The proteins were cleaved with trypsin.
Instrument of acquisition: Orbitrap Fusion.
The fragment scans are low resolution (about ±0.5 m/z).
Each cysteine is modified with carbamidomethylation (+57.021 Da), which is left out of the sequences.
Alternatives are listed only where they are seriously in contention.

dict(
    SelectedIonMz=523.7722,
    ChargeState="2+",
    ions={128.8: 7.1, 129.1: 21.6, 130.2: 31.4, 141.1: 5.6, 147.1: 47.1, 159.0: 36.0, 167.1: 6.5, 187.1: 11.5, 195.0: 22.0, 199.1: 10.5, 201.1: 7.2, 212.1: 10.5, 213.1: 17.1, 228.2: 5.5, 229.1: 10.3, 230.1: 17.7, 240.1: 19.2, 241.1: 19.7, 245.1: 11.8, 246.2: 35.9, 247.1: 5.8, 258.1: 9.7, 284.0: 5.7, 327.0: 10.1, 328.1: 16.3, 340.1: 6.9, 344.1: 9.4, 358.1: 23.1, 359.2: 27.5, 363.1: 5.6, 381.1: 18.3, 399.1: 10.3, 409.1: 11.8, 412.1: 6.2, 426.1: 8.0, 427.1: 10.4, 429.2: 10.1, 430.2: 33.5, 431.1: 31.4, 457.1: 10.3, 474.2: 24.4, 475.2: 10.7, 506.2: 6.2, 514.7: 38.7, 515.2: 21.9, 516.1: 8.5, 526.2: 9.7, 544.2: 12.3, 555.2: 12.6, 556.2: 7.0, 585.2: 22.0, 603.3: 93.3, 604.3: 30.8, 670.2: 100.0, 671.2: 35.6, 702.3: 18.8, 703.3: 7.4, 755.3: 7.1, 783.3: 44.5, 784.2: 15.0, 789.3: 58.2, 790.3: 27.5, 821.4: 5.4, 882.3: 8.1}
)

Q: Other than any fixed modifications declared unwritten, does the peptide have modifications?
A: Modifications to report: none.

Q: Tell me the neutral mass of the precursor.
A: Neutral mass = 2 × (m/z − 1.00728) = 1045.530 Da.

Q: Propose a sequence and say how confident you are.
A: QESVEDIVK
Estimated confidence: near certain, 99%

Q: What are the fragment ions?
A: y1 147.1; y2 246.2; y3 359.2; y4 474.2; y5 603.3; y6 702.3; y7 789.3; b2 258.1; y1-H2O 129.1; y2-H2O 228.2; y2-NH3 229.1; y5-H2O 585.2; b2-H2O 240.1; b2-NH3 241.1; b3-H2O 327.0; b3-NH3 328.1; b4-H2O 426.1; b4-NH3 427.1; b5-H2O 555.2; b6-H2O 670.2; b7-H2O 783.3; b8-H2O 882.3; a2 230.1; prec-H2O++ 514.7; y4 13C 475.2; y5 13C 604.3; b6-H2O 13C 671.2; y6 13C 703.3; y7 13C 790.3